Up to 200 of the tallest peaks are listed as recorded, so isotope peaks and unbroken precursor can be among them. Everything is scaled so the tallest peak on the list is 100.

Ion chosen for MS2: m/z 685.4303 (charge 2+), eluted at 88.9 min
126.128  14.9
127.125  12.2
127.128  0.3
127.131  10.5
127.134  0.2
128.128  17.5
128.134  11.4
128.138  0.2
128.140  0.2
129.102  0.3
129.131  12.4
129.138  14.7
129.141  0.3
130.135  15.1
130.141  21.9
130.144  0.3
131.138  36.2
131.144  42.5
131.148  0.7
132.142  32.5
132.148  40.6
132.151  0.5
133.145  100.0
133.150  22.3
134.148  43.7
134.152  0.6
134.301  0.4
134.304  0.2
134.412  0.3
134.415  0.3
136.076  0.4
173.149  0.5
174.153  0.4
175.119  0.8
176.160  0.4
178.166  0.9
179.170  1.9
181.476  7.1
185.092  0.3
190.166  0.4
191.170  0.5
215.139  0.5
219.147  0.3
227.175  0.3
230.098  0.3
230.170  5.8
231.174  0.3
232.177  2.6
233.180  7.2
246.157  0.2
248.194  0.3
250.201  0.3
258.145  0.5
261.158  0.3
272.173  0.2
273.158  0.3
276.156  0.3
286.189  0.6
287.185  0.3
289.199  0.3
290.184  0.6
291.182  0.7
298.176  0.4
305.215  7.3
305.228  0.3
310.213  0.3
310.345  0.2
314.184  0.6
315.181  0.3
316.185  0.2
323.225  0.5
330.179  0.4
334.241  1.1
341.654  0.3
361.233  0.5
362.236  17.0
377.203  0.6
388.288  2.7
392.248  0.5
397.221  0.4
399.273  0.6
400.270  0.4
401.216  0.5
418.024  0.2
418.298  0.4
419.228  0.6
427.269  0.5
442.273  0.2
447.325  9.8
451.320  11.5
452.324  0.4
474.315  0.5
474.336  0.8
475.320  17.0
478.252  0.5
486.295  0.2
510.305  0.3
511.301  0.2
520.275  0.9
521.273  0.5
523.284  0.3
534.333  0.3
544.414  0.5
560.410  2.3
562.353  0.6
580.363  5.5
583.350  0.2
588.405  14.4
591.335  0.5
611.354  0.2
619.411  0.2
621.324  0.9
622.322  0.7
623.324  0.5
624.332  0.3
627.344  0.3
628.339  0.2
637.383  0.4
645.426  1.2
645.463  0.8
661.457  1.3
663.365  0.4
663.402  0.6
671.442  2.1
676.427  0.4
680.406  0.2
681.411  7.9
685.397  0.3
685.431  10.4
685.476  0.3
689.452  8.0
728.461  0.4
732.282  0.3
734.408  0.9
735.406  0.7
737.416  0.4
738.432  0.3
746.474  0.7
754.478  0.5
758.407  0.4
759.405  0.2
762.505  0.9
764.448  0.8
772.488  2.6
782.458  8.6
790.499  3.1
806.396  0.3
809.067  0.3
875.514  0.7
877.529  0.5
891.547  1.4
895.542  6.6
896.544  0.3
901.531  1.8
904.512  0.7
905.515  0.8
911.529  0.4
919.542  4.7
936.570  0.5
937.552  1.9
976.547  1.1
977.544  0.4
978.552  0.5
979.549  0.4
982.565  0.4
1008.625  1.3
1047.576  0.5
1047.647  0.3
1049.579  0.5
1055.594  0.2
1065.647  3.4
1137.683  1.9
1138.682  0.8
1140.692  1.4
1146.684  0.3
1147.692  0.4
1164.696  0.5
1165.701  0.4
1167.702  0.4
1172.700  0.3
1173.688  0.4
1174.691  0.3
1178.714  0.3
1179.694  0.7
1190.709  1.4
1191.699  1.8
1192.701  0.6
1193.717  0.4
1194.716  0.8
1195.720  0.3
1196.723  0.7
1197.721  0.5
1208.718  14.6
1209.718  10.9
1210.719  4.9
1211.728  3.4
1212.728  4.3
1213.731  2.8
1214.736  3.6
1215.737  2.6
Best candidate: [TMTpro]-GILTTEK[TMTpro] [almost certain, 99%]
Elemental formula: C49[13C]14H110N10[15N]4O18
Precursor error: -1.0 ppm
Matched intensity: 81%
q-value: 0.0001
Precursor neutral mass: 1368.846 Da
Peak labels: 126.13: tag reporter; 127.13: tag reporter; 127.13: tag reporter; 127.13: tag reporter; 127.13: tag reporter; 128.13: tag reporter; 128.13: tag reporter; 128.14: tag reporter; 128.14: tag reporter; 129.13: tag reporter; 129.14: tag reporter; 129.14: tag reporter; 130.14: tag reporter; 130.14: tag reporter; 130.14: tag reporter; 131.14: tag reporter; 131.14: tag reporter; 131.15: tag reporter; 132.14: tag reporter; 132.15: tag reporter; 132.15: tag reporter; 133.15: tag reporter; 133.15: tag reporter; 134.15: tag reporter; 134.15: tag reporter; 215.14: int. LT; 227.18: int. IL; 298.18: int. LTT-H2O; 305.22: cleaved tag; 316.19: int. LTT; 334.24: a1; 362.24: b1; 447.33: a2; 451.32: y1; 452.32: y1 M+1; 475.32: b2; 560.41: a3; 562.35: y2-H2O; 580.36: y2; 588.41: b3; 661.46: a4; 663.40: y3-H2O; 671.44: b4-H2O; 676.43: prec-H2O++; 681.41: y3; 685.43: prec++; 689.45: b4; 762.51: a5; 764.45: y4-H2O; 772.49: b5-H2O; 782.46: y4; 790.50: b5; 877.53: y5-H2O; 891.55: a6; 895.54: y5; 896.54: y5 M+1; 901.53: b6-H2O; 919.54: b6; 1008.63: y6

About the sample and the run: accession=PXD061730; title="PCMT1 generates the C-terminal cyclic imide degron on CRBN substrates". Species in the dataset: Homo sapiens and Mus musculus. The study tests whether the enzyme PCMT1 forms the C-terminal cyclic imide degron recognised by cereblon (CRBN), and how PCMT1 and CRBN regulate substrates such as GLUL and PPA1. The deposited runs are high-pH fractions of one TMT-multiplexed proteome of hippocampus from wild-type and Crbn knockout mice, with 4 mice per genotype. Digestion: trypsin. Instrument: Orbitrap Eclipse (fragmentation by HCD).